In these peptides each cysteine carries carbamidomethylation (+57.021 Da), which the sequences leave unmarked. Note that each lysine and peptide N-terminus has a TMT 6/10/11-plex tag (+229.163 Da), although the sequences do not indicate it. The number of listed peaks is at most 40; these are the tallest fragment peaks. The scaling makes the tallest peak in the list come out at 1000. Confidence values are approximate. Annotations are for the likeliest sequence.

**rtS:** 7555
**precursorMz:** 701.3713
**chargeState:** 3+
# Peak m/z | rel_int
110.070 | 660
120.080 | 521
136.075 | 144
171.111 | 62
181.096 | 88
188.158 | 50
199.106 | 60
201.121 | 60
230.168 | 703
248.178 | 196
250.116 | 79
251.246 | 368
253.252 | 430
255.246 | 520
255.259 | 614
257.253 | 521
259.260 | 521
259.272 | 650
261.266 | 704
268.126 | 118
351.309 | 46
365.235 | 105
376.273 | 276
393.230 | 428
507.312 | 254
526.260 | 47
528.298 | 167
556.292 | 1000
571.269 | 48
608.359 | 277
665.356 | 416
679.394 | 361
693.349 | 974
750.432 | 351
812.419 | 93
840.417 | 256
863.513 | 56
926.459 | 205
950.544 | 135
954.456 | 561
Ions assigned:
- 376.273: y1
- 507.312: y2
- 608.359: y3
- 679.394: y4
- 750.432: y5
- 863.513: y6
- 950.544: y7
- 393.230: b1
- 556.292: b2
- 693.349: b3
- 840.417: b4
- 954.456: b5
- 526.260: b6 2+
- 365.235: a1
- 528.298: a2
- 665.356: a3
- 812.419: a4
- 926.459: a5
- 171.111: int PT-CO
- 181.096: int PT-H2O
- 199.106: int PT
- 201.121: int SI
- 110.070: immonium H
- 120.080: immonium F
- 136.075: immonium Y
- 230.168: tag ion
Leading candidate: YYHFNPTSIAATMK
Assignment confidence: 99%
PTMs: only the fixed ones | Calculated monoisotopic mass: 2101.1072 Da | Observed mass: 2101.092 Da | Stretches of unproven order: none

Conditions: Source species: Mytilus galloprovincialis. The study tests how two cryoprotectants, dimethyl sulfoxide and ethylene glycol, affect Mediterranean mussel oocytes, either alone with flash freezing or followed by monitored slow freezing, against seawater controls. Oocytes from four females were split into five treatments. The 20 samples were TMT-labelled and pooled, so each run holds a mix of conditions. Sample details: material: oocytes; multiplexed conditions: seawater control, DMSO 1.5 M, ethylene glycol 1.5 M, each cryoprotectant with flash freezing or monitored slow freezing; fraction: 7. Peptides were produced with trypsin as the protease. The mass spectrometer used for acquisition was LTQ Orbitrap Elite.